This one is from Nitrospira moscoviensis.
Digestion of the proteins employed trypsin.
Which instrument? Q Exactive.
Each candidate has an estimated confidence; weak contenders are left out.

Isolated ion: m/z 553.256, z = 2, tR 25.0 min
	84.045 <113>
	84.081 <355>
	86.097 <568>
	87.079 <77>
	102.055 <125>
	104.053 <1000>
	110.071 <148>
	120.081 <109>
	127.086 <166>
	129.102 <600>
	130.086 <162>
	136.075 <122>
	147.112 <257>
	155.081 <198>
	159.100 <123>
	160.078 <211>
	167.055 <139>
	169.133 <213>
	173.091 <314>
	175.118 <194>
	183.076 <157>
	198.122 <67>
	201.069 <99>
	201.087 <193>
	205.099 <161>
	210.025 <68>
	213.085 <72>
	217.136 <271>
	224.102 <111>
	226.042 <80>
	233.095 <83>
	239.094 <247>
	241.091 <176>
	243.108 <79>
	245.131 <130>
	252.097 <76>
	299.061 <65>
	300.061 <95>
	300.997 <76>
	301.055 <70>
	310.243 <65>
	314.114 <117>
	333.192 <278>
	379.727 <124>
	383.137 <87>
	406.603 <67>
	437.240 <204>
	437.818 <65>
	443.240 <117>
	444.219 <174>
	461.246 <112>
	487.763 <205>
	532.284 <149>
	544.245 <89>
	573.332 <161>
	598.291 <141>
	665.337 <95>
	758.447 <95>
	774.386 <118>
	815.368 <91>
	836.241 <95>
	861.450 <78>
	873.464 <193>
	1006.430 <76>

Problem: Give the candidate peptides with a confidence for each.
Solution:
  EAMNQAQWK, 99%

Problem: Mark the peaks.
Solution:
147.112 y1
333.192 y2
461.246 y3
532.284 y4
774.386 y6
201.087 b2
129.102 y1-H2O
130.086 y1-NH3
443.240 y3-H2O
444.219 y3-NH3
183.076 b2-H2O
314.114 b3-H2O
102.055 a1
173.091 a2
544.245 parent-H2O++
84.045 E-H2O immonium
84.081 K-NH3 immonium
104.053 M immonium

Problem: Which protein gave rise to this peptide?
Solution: Fe2OG dioxygenase domain-containing protein (NITMOv2_3669, A0A0K2GGJ4), residues 44 to 52.

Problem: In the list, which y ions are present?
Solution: y1, y2, y3, y4 and y6.

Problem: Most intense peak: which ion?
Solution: You are looking at M immonium at m/z 104.053, which corresponds to the immonium ion of methionine.

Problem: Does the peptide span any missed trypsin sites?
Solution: None present.